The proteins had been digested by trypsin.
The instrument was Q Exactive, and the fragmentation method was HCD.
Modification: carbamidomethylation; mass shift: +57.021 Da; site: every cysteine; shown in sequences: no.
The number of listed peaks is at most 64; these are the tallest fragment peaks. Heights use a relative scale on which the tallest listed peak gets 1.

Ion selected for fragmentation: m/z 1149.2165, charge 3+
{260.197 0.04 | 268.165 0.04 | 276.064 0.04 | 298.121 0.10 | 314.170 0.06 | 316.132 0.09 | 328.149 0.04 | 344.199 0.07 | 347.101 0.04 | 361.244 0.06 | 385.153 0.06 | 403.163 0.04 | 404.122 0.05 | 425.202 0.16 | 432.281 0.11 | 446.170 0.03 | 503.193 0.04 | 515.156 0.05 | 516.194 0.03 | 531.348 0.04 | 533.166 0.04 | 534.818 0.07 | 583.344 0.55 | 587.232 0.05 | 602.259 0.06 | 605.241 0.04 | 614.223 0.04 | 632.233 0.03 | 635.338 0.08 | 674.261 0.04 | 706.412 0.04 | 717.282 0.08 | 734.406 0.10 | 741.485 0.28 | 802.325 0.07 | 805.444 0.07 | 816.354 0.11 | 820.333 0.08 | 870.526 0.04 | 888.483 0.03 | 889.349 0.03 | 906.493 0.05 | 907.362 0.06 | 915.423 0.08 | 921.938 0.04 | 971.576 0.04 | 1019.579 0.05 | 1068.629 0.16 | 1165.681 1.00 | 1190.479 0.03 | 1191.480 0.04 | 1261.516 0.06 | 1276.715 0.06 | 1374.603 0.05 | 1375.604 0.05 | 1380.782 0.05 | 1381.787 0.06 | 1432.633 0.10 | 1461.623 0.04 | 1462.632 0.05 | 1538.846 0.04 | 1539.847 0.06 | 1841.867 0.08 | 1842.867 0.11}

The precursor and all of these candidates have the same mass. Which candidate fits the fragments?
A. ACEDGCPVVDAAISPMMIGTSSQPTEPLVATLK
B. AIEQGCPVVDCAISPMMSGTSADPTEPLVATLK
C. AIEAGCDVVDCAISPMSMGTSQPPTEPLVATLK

(C)
The counts of b and y ions that match are 10 for A, 10 for B and 22 for C.

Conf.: firm, 99%
Matched peaks: y(2) at 260.197, internal CD at 276.064, internal SPM-H2O at 298.121, b(3) at 314.170, internal SPM at 316.132, internal PTE at 328.149, internal DCA at 347.101, y(3) at 361.244, internal SPMS at 403.163, internal AGCD at 404.122, internal PPTE at 425.202, y(4) at 432.281, internal VDCA at 446.170, y(5) at 531.348, y(10)^2 at 534.818, y(11)^2 at 583.344, b(6) at 602.259, internal PMSMGT at 605.241, internal PPTEPL at 635.338, b(7) at 717.282, y(7) at 741.485, b(8) at 816.354, y(8) at 870.526, b(9) at 915.423, y(9) at 971.576, y(10) at 1068.629, y(11) at 1165.681, b(11) at 1190.479, b(11) isotope at 1191.480, b(12) at 1261.516, y(12)-NH3 at 1276.715, b(13) at 1374.603, b(13) isotope at 1375.604, y(13) at 1380.782, y(13) isotope at 1381.787, b(14) at 1461.623, b(14) isotope at 1462.632, y(15) at 1538.846, y(15) isotope at 1539.847